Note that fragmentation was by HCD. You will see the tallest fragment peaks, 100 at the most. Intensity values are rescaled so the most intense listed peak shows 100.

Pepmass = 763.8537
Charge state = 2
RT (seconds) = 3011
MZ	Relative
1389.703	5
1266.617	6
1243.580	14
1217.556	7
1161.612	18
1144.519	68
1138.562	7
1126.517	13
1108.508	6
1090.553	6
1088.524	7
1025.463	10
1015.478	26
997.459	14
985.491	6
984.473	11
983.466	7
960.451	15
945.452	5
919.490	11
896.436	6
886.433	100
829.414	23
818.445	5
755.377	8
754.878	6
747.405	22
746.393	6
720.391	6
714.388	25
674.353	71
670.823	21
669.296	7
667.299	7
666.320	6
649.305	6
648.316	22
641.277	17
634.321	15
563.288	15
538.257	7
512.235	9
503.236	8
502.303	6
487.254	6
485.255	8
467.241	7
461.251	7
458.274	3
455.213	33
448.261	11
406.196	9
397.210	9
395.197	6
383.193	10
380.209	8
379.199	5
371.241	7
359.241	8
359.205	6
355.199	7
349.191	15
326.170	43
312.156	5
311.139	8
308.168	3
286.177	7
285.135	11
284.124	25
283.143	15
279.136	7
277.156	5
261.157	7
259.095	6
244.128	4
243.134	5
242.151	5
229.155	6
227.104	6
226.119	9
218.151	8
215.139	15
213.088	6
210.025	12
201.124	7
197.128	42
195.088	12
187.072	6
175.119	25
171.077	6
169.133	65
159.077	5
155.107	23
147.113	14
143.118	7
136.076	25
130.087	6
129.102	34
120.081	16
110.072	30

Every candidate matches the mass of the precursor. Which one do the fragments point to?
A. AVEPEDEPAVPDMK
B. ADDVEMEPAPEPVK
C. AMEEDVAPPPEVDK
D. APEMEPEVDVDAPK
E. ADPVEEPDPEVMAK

Answer: E (ADPVEEPDPEVMAK).

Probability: 99%
Labelled peaks: 147.113 y1; 218.151 y2; 349.191 y3; 448.261 y4; 674.353 y6; 395.197 y7 2+; 886.433 y8; 1015.478 y9; 1144.519 y10; 1243.580 y11; 670.823 y12 2+; 187.072 b2; 284.124 b3; 383.193 b4; 512.235 b5; 641.277 b6; 129.102 y1-H2O; 130.087 y1-NH3; 201.124 y2-NH3; 997.459 y9-H2O; 1126.517 y10-H2O; 159.077 a2; 355.199 a4; 312.156 int. DPV; 326.170 int. PVE; 455.213 int. PVEE